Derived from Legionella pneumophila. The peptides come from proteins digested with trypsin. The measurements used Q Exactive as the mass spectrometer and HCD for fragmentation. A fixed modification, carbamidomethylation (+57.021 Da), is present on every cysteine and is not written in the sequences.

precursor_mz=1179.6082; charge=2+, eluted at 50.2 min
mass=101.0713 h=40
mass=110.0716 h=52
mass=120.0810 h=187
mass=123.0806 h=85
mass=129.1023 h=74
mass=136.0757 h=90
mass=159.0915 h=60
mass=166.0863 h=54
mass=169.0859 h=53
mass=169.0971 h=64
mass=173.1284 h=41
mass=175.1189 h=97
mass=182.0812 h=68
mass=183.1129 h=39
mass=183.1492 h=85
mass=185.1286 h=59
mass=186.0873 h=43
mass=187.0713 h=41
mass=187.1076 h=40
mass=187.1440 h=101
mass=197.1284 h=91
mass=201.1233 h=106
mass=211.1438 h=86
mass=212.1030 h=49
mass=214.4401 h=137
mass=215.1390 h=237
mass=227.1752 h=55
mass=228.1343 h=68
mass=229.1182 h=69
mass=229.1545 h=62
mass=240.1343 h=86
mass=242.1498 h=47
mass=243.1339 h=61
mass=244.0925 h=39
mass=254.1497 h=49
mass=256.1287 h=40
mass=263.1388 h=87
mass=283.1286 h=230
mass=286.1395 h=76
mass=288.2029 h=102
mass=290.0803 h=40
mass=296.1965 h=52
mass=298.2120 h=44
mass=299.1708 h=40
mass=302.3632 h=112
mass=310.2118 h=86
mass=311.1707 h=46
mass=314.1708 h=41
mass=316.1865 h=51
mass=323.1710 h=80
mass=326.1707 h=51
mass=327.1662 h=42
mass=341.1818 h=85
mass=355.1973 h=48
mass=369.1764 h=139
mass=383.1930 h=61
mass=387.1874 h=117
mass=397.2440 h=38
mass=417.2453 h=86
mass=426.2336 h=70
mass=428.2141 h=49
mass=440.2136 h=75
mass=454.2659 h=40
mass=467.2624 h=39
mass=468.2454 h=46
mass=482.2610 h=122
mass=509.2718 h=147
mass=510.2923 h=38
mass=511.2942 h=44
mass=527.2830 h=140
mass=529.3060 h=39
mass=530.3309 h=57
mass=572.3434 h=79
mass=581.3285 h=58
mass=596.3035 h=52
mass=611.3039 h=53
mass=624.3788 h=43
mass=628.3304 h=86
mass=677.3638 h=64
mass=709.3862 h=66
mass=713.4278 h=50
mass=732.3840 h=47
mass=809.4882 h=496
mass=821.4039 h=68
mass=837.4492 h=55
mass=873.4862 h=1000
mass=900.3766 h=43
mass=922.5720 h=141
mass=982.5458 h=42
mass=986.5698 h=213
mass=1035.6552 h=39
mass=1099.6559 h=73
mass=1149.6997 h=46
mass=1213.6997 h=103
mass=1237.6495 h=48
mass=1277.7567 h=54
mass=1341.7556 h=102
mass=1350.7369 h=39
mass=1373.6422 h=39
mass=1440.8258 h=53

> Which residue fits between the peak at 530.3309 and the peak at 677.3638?
For a gap of 147.0329, the match is methionine (M) with oxidation, with residue mass 147.0354.

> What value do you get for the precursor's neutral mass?
By the relation M = (m/z − 1.00728) × 2, M is 2357.202 Da.

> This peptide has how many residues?
The peptide has 20 residues.

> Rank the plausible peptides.
GEVTIECEVQNLLPVM[Oxidation]IELR (prob. 99%)

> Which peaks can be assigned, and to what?
175.1189 (y1), 288.2029 (y2), 417.2453 (y3), 530.3309 (y4), 677.3638 (y5), 873.4862 (y7), 986.5698 (y8), 1099.6559 (y9), 1213.6997 (y10), 1341.7556 (y11), 1440.8258 (y12), 187.0713 (b2), 286.1395 (b3), 387.1874 (b4), 809.4882 (y7-64), 922.5720 (y8-64), 1035.6552 (y9-64), 1149.6997 (y10-64), 1277.7567 (y11-64), 369.1764 (b4-18), 482.2610 (b5-18), 611.3039 (b6-18), 900.3766 (b8-18), 310.2118 (internal LPV), 101.0713 (Imm-Q)

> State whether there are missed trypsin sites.
Missed cleavages: none.